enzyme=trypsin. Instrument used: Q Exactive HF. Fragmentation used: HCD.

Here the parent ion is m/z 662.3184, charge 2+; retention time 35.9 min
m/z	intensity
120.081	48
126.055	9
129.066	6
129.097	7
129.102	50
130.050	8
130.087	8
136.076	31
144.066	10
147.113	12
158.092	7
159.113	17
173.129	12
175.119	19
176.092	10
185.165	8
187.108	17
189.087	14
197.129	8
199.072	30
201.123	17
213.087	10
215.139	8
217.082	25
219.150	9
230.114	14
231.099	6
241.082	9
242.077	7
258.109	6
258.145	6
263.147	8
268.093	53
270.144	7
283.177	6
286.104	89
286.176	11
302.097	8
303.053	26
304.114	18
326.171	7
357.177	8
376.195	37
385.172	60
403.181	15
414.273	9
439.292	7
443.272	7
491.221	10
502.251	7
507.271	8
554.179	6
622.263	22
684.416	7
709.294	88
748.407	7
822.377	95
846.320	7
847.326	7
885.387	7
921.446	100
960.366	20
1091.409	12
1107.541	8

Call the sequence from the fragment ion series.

The precursor, m/z 662.3184 with charge state 2+, has neutral mass 1322.622 Da.

y series, read from the C-terminus, beginning at water plus a proton (19.018):
y1 175.119: +156.101 = R
y3 376.195: +201.076 = a gap that could be N + S
y4 491.221: +115.026 = D
y5 622.263: +131.042 = M
y6 709.294: +87.031 = S
y7 822.377: +113.083 = L/I
y8 921.446: +99.069 = V
y? 1107.541: +186.095 = a gap that could be W, or S + V
From the last y ion to the whole peptide (MH+): 216.09 = a gap that could be C + L/I, or D + T, or E + S

b ladder, read from the N-terminal end, beginning with a proton (1.007):
b2 217.082: +216.075 = a gap that could be C + L/I, or D + T, or E + S
b3 304.114: +87.032 = S
b4 403.181: +99.067 = V
b5 502.251: +99.070 = V

That gives [gap 216.075]SVVLSMD[gap 201.076]R; these steps do not settle the rest. Mass does not tell L from I, so L stands for either.

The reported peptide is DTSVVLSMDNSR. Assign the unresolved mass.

216.075: DT, 216.075 by calculation
201.076: NS, 201.075 by calculation
Calculated mass 1322.614 Da; observed 1322.622 Da.

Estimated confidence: 99%
Assignments: y1-17 158.09; internal SV-28 159.11; internal LS-28 173.13; y1 175.12; internal SV 187.11; a2 189.09; b2-18 199.07; internal LS 201.12; b2 217.08; b3-18 286.10; internal SVV 286.18; b3 304.11; y3 376.20; b4-18 385.17; b4 403.18; y4 491.22; b5 502.25; y5 622.26; y6 709.29; y7 822.38; y8 921.45; y10 1107.54